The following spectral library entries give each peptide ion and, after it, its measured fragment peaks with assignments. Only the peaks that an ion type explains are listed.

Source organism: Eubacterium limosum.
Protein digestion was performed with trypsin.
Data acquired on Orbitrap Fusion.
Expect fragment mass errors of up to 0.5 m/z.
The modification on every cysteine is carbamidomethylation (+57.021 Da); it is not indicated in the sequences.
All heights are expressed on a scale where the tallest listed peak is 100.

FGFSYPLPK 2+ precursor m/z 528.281
177.10,5 (a2)
205.10,21 (b2)
226.18,5 (y2-18)
244.16,28 (y2)
352.20,24 (b3)
353.23,4 (b3 M+1)
357.25,3 (y3)
421.26,11 (b4-18)
426.43,64 (y7^2+)
437.27,5 (y4-17)
439.24,15 (b4)
454.37,39 (y4)
455.30,11 (y4 M+1)
519.47,63 (parent-18^2+)
584.32,9 (b5-18)
602.33,12 (b5)
603.37,3 (b5 M+1)
617.45,47 (y5)
618.39,15 (y5 M+1)
686.43,4 (y6-18)
704.46,100 (y6)
705.45,35 (y6 M+1)
794.42,12 (b7-18)
812.43,28 (b7)
813.52,11 (b7 M+1)
851.55,51 (y7)
852.52,26 (y7 M+1)
908.52,23 (y8)
909.53,15 (b8)
How sure: confident, 99%